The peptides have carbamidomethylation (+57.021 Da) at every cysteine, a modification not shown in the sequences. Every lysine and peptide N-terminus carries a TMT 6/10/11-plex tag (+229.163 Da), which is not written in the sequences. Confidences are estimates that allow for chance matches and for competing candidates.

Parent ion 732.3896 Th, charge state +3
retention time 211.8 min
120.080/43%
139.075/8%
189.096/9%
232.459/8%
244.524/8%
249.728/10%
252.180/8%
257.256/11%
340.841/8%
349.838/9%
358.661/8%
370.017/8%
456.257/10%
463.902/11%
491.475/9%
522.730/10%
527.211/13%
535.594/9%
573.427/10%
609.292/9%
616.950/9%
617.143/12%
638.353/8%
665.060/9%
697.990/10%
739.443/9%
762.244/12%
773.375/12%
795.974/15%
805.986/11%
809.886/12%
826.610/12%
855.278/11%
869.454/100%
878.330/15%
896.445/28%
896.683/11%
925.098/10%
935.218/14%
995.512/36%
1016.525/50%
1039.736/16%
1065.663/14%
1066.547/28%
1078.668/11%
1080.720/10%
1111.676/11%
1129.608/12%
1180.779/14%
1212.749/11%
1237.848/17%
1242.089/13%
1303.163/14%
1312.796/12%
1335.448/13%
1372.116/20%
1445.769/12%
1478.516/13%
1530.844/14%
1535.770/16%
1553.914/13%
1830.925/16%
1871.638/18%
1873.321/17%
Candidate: IPNEADFLAVYSTALGER, strong
Modified residues: only the fixed ones | Calculated monoisotopic mass: 2194.1473 Da | Mass error: -0.1 ppm | Backbone bonds with an ion: 5 of 17 | Measured neutral mass: 2194.147 Da
Interpreted peaks:
120.080/43% immonium F
139.075/8% none
189.096/9% none
232.459/8% none
244.524/8% none
249.728/10% none
252.180/8% none
257.256/11% none
340.841/8% none
349.838/9% none
358.661/8% none
370.017/8% none
456.257/10% y4-H2O+
463.902/11% none
491.475/9% none
522.730/10% none
527.211/13% int. PNEAD
535.594/9% none
573.427/10% none
609.292/9% none
616.950/9% none
617.143/12% none
638.353/8% none
665.060/9% none
697.990/10% none
739.443/9% none
762.244/12% none
773.375/12% none
795.974/15% none
805.986/11% none
809.886/12% none
826.610/12% none
855.278/11% none
869.454/100% b6+
878.330/15% none
896.445/28% y8+
896.683/11% none
925.098/10% none
935.218/14% none
995.512/36% y9+
1016.525/50% b7+
1039.736/16% none
1065.663/14% none
1066.547/28% y10+
1078.668/11% none
1080.720/10% none
1111.676/11% none
1129.608/12% b8+
1180.779/14% none
1212.749/11% none
1237.848/17% none
1242.089/13% none
1303.163/14% none
1312.796/12% none
1335.448/13% none
1372.116/20% none
1445.769/12% none
1478.516/13% none
1530.844/14% none
1535.770/16% none
1553.914/13% none
1830.925/16% none
1871.638/18% none
1873.321/17% none

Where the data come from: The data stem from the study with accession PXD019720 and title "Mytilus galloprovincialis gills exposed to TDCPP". The biological material was derived from Mytilus galloprovincialis. Conditions of this sample: run type: fraction series; material: gills; mixed conditions: control, solvent control (acetone) and TDCPP 10 µg/L at 7 and 28 days; extract: high pH reversed-phase peptide fraction; fraction: fraction 5. The digest was prepared with trypsin. The data come from LTQ Orbitrap Elite.